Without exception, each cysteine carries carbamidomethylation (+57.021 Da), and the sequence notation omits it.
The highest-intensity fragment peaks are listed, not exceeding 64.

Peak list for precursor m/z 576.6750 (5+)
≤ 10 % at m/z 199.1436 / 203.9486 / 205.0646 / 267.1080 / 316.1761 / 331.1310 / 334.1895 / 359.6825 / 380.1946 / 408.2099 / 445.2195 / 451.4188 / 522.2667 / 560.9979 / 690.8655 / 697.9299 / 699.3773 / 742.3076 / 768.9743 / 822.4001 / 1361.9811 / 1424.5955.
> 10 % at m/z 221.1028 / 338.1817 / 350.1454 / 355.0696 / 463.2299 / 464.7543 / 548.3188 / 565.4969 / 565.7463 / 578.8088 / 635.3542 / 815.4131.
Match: GM[Oxidation]MTTVHSYTNDQQILDLPHKDYR (prob. 65%) or GMM[Oxidation]TTVHSYTNDQQILDLPHKDYR (prob. 20%)
Protein match: Glyceraldehyde-3-phosphate dehydrogenase 1 (gapA, P09124)
Peak identities (best match): internal DLPH at 463.2299 | y2 at 338.1817 | y9^2 at 578.8088 | y10^2 at 635.3542 | y6 at 815.4131 | y7^2 at 464.7543 | y8^2 at 522.2667 | y5^2 at 359.6825 | y6^2 at 408.2099 | b2 at 205.0646 | y11-NH3^2 at 690.8655 | y11^2 at 699.3773

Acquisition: The study covers Escherichia coli and Bacillus subtilis subsp. subtilis 6051-HGW. Conditions of this sample: strain: ATCC 6051; material: cells; medium: Bacillus minimal medium with glucose; treatment: glucose-2-13C labeling; dose: 0% 13C2 glucose (natural abundance). Enzymatic digestion was performed using trypsin. Spectra were acquired by HCD fragmentation; the instrument was Q Exactive Plus.